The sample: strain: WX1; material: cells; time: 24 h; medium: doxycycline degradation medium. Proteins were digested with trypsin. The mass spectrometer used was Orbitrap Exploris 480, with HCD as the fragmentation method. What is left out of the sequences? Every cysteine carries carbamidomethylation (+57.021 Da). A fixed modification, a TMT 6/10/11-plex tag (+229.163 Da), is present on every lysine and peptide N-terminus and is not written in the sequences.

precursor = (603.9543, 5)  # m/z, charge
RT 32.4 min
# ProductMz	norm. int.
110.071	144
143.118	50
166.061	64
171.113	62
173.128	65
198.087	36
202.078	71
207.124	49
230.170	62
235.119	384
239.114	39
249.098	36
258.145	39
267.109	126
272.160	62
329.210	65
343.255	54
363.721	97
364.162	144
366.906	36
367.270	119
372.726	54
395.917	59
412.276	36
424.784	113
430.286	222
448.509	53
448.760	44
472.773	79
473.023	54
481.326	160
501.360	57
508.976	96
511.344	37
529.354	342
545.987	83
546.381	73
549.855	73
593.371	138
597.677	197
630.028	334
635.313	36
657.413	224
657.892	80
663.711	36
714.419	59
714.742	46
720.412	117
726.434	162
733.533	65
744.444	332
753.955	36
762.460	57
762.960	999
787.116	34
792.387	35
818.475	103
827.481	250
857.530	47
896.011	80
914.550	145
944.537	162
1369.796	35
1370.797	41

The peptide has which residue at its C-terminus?
K, that is, lysine.

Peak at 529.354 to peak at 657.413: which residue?
Gap 128.059: glutamine (Q), residue mass 128.059.

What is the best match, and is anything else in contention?
- ISVQSIGLTPHEPLESHIDKK 99%

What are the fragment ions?
110.071 -> immonium H, 143.118 -> int(IG-CO), 171.113 -> int(IG), 207.124 -> int(PH-CO), 230.170 -> cleaved tag, 235.119 -> int(PH), 239.114 -> int(HE-CO), 249.098 -> int(HE-H2O), 258.145 -> int(SIG), 267.109 -> int(HE), 272.160 -> int(GLT), 343.255 -> b1, 364.162 -> int(PHE), 366.906 -> y5^3, 367.270 -> y2^2, 395.917 -> y6^3, 412.276 -> b2-H2O, 424.784 -> y3^2, 430.286 -> b2, 481.326 -> y4^2, 501.360 -> a3, 508.976 -> y9^3, 511.344 -> b3-H2O, 529.354 -> b3, 549.855 -> y5^2, 593.371 -> y6^2, 597.677 -> y11^3, 630.028 -> y12^3, 657.413 -> b4, 657.892 -> y7^2, 663.711 -> y13^3, 720.412 -> y15^3, 726.434 -> b5-H2O, 733.533 -> y2, 744.444 -> b5, 753.955 -> y9-H2O^2, 762.960 -> y9^2, 787.116 -> y17^3, 818.475 -> y10-H2O^2, 827.481 -> y10^2, 857.530 -> b6, 896.011 -> y11^2, 914.550 -> b7, 944.537 -> y12^2

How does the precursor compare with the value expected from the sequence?
-0.7 ppm, based on a calculated m/z of 603.9547.

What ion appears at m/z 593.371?
You are looking at y6^2 at m/z 593.371, which corresponds to the last 6 residues (SHIDKK), charge 2+.

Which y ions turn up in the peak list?
y2, y3, y4, y5, y6, y7, y9, y10, y11, y12, y13, y15 and y17.

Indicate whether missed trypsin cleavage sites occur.
The count is 1, after K20.